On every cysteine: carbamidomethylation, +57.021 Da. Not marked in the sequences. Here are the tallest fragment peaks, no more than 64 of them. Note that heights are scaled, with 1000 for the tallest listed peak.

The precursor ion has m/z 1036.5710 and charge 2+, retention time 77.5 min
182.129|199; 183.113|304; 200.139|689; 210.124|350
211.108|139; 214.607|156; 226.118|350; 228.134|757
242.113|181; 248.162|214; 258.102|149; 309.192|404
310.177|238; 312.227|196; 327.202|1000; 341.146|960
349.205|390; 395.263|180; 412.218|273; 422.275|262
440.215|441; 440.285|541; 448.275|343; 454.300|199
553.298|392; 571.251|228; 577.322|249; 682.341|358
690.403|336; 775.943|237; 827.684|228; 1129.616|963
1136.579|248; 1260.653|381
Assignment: QVVLLSATMPQDVLEVTTK (prob. 99%)
Formula: C91H158N22O30S
Theoretical neutral mass: 2071.1235 Da
Source protein: ATP-dependent RNA helicase eIF4A (MMYC01_208751, A0A175VR56)
Precursor neutral mass: 2071.127 Da
Peptide ends: one end was not made by the enzyme
Residues whose order the peaks leave open: Q1-V2, L5-T8, P10-V13, T18-K19
Interpreted peaks:
- b3, 327.202
- y10, 1129.616
- PQD internal, 341.146
- b2, 228.134
- a2, 200.139
- b4, 440.285
- PQDV internal, 440.215
- b3-H2O, 309.192
- PQDVL internal, 553.298
- y3, 349.205
- y11, 1260.653
- PQDVLE internal, 682.341
- PQ internal, 226.118
- b2-H2O, 210.124
- y4, 448.275
- y6, 690.403
- b4-H2O, 422.275
- y5, 577.322
- b3-NH3, 310.177
- y2, 248.162
- VVL internal, 312.227
- b2-NH3, 211.108

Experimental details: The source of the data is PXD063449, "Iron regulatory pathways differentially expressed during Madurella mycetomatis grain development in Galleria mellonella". organism=Madurella mycetomatis. Proteolysis was carried out with trypsin. Measured on Q Exactive (HCD).